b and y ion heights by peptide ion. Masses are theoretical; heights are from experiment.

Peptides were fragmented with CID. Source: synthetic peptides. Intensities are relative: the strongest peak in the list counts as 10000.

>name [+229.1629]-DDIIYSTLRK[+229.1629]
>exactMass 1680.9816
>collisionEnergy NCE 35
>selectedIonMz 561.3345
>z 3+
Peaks
(188.64, 400) = y1^2; (266.69, 200) = y2^2; (323.23, 800) = y3^2; (345.20, 2100) = b1; (373.76, 600) = y4^2; (376.28, 5498) = y1; (417.27, 700) = y5^2; (460.22, 10000) = b2; (498.81, 800) = y6^2; (532.38, 300) = y2;
(573.31, 3601) = b3; (611.89, 9302) = y8^2; (645.46, 300) = y3; (653.86, 1600) = b9^2; (669.40, 6499) = y9^2; (686.39, 7500) = b4; (746.51, 400) = y4; (833.54, 300) = y5; (849.46, 1899) = b5; (936.49, 700) = b6;
(996.60, 400) = y6; (1037.54, 400) = b7; (1109.69, 100) = y7; (1150.62, 200) = b8

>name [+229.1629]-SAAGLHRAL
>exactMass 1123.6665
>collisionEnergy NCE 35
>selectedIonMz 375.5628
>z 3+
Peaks
(132.10, 300) = y1; (203.14, 200) = y2; (248.65, 8198) = y4^2; (305.20, 1801) = y5^2; (317.20, 500) = b1; (333.71, 2400) = y6^2; (359.24, 3899) = y3; (369.22, 4600) = y7^2; (383.72, 300) = b6^2; (388.24, 1500) = b2;
(459.28, 1700) = b3; (461.77, 900) = b7^2; (496.30, 10000) = y4; (497.29, 3000) = b8^2; (516.30, 8301) = b4; (609.38, 400) = y5; (629.38, 3000) = b5; (666.40, 600) = y6

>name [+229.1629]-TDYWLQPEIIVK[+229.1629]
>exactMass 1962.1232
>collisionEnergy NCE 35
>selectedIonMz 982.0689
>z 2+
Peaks
(331.22, 200) = b1; (376.28, 1700) = y1; (446.24, 300) = b2; (475.34, 100) = y2; (609.31, 100) = b3; (795.39, 700) = b4; (908.47, 200) = b5; (927.61, 10000) = y6; (1036.53, 8501) = b6; (1055.67, 1801) = y7;
(1133.58, 100) = b7; (1168.75, 2000) = y8; (1262.63, 900) = b8; (1354.83, 1100) = y9; (1375.71, 1000) = b9; (1488.79, 900) = b10; (1517.89, 1899) = y10; (1587.86, 1100) = b11; (1632.92, 300) = y11

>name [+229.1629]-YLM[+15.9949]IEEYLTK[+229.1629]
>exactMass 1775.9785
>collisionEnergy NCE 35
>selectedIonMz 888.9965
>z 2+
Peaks
(376.28, 5098) = y1; (393.23, 6099) = b1; (441.76, 100) = y5^2; (477.32, 7202) = y2; (506.32, 6699) = b2; (562.82, 200) = y7^2; (590.41, 5298) = y3; (636.34, 200) = y8^2; (653.35, 3799) = b3; (692.88, 100) = y9^2;
(753.47, 10000) = y4; (766.44, 3000) = b4; (882.51, 2000) = y5; (895.48, 1500) = b5; (1011.56, 7202) = y6; (1024.52, 3899) = b6; (1124.64, 6099) = y7; (1187.59, 2500) = b7; (1271.68, 2600) = y8; (1300.67, 3401) = b8;
(1384.76, 2800) = y9; (1401.72, 2100) = b9

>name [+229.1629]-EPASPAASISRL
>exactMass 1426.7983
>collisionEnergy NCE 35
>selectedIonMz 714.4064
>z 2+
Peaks
(359.21, 5054) = b1; (375.24, 110) = y3; (456.27, 220) = b2; (488.32, 220) = y4; (527.30, 439) = b3; (535.30, 439) = y11^2; (575.35, 330) = y5; (614.33, 1208) = b4; (646.39, 439) = y6; (648.86, 2417) = b11^2;
(782.42, 439) = b6; (814.48, 2197) = y8; (853.46, 769) = b7; (901.51, 769) = y9; (940.49, 989) = b8; (972.55, 220) = y10; (1053.58, 330) = b9; (1069.60, 10000) = y11; (1140.61, 220) = b10

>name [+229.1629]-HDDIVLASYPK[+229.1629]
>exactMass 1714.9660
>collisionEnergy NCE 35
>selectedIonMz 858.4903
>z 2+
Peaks
(367.23, 800) = b1; (376.28, 1700) = y1; (405.22, 200) = b5^2; (461.76, 200) = b6^2; (473.33, 10000) = y2; (482.26, 3000) = b2; (597.28, 9902) = b3; (636.39, 2200) = y3; (670.86, 100) = b10^2; (710.37, 2800) = b4;
(723.42, 3601) = y4; (794.46, 5000) = y5; (809.44, 4600) = b5; (907.55, 3101) = y6; (922.52, 4199) = b6; (993.56, 4099) = b7; (1006.61, 2700) = y7; (1080.59, 1400) = b8; (1119.70, 5298) = y8; (1234.72, 2200) = y9;
(1243.65, 1100) = b9; (1340.70, 200) = b10; (1349.75, 1100) = y10

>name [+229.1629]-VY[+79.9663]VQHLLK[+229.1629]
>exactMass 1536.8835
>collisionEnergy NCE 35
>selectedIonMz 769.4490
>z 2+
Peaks
(329.24, 2000) = b1; (376.28, 10000) = y1; (468.73, 900) = b5^2; (489.36, 9102) = y2; (525.27, 900) = b6^2; (572.27, 2600) = b2; (581.81, 600) = b7^2; (602.44, 6201) = y3; (605.33, 1300) = y7^2; (671.34, 2900) = b3;
(739.50, 6602) = y4; (799.40, 5098) = b4; (867.56, 2400) = y5; (936.45, 5098) = b5; (966.63, 2400) = y6; (1049.54, 8198) = b6; (1162.62, 7998) = b7; (1209.66, 2200) = y7

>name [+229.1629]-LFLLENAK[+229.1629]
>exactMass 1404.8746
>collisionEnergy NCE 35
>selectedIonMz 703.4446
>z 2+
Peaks
(343.25, 5601) = b1; (376.28, 4500) = y1; (447.31, 3899) = y2; (458.79, 100) = y6^2; (490.32, 7598) = b2; (561.36, 8799) = y3; (603.41, 9800) = b3; (690.40, 6299) = y4; (716.49, 4600) = b4; (803.48, 8599) = y5;
(845.53, 7700) = b5; (916.57, 6899) = y6; (959.58, 3701) = b6; (1030.61, 2800) = b7; (1063.63, 10000) = y7

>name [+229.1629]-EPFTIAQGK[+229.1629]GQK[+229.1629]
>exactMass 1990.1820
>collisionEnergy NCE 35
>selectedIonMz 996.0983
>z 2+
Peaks
(359.21, 1200) = b1; (376.28, 400) = y1; (456.27, 100) = b2; (552.35, 100) = y6^2; (561.36, 600) = y3; (587.87, 400) = y7^2; (603.33, 400) = b3; (644.41, 300) = y8^2; (694.93, 400) = y9^2; (704.38, 1000) = b4;
(715.92, 200) = b9^2; (744.43, 100) = b10^2; (768.47, 100) = y10^2; (808.46, 1000) = b11^2; (817.47, 10000) = b5; (888.50, 900) = b6; (918.61, 1400) = y4; (975.64, 1600) = y5; (1016.56, 600) = b7; (1073.58, 200) = b8;
(1103.69, 800) = y6; (1174.73, 2500) = y7; (1287.81, 700) = y8; (1388.86, 500) = y9; (1430.84, 400) = b9; (1487.86, 100) = b10; (1535.93, 100) = y10; (1615.92, 500) = b11; (1632.98, 2000) = y11

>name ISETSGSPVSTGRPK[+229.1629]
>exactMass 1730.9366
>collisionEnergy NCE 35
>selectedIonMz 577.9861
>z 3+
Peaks
(201.12, 500) = b2; (315.22, 100) = y3^2; (330.17, 300) = b3; (343.73, 400) = y4^2; (376.28, 500) = y1; (394.25, 400) = y5^2; (431.21, 1100) = b4; (437.77, 1200) = y6^2; (473.33, 600) = y2; (487.30, 400) = y7^2;
(518.25, 1000) = b5; (535.83, 6099) = y8^2; (607.86, 10000) = y10^2; (629.43, 100) = y3; (630.31, 500) = b13^2; (651.37, 3601) = y11^2; (662.30, 400) = b7; (678.84, 300) = b14^2; (686.45, 100) = y4; (701.90, 3201) = y12^2;
(759.35, 200) = b8; (766.42, 5200) = y13^2; (809.93, 2600) = y14^2; (858.42, 200) = b9

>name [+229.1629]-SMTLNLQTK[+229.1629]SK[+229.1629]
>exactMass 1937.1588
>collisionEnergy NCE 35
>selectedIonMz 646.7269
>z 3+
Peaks
(317.20, 3572) = b1; (376.28, 5000) = y1; (410.79, 2856) = y3^2; (448.24, 2856) = b2; (461.31, 8569) = y4^2; (463.31, 7856) = y2; (525.34, 5000) = y5^2; (549.29, 5000) = b3; (581.88, 5713) = y6^2; (638.90, 5000) = y7^2;
(662.37, 3572) = b4; (695.45, 6431) = y8^2; (738.44, 8569) = b9^2; (745.97, 10000) = y9^2; (776.42, 7856) = b5; (781.95, 5000) = b10^2; (811.49, 7856) = y10^2; (820.57, 3572) = y3; (889.50, 10000) = b6; (921.61, 6431) = y4;
(1017.56, 2856) = b7; (1049.67, 1428) = y5; (1118.61, 1428) = b8

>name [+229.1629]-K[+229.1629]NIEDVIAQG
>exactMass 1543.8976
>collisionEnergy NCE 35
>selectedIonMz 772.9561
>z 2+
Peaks
(275.14, 200) = y3; (487.29, 100) = y5; (529.82, 7402) = b5^2; (579.35, 6899) = b6^2; (587.43, 300) = b1; (602.31, 100) = y6; (635.89, 10000) = b7^2; (671.41, 8701) = b8^2; (701.47, 300) = b2; (731.36, 100) = y7;
(735.44, 6802) = b9^2; (814.56, 200) = b3; (943.60, 400) = b4; (958.48, 200) = y9; (1058.62, 700) = b5; (1157.69, 900) = b6; (1270.78, 1200) = b7; (1341.81, 700) = b8

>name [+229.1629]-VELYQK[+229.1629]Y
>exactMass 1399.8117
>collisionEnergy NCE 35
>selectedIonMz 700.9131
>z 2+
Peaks
(329.24, 2200) = b1; (458.28, 5601) = b2; (472.28, 200) = y5^2; (536.80, 1200) = y6^2; (539.34, 2300) = y2; (571.37, 2800) = b3; (610.38, 10000) = b6^2; (667.40, 2400) = y3; (734.43, 1899) = b4; (830.46, 3999) = y4;
(862.49, 2000) = b5; (943.55, 4600) = y5; (1072.59, 5098) = y6

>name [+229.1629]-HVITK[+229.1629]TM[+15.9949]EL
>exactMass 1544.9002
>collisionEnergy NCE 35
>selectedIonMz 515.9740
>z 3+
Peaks
(261.14, 513) = y2; (290.19, 1026) = b3^2; (340.72, 513) = b4^2; (367.23, 1539) = b1; (408.18, 1282) = y3; (466.30, 5128) = b2; (484.27, 2052) = y6^2; (509.23, 1796) = y4; (519.35, 1282) = b5^2; (540.81, 1026) = y7^2;
(569.87, 4872) = b6^2; (579.38, 2821) = b3; (590.35, 257) = y8^2; (643.39, 10000) = b7^2; (680.43, 513) = b4; (707.91, 3334) = b8^2; (866.49, 257) = y5; (967.53, 1282) = y6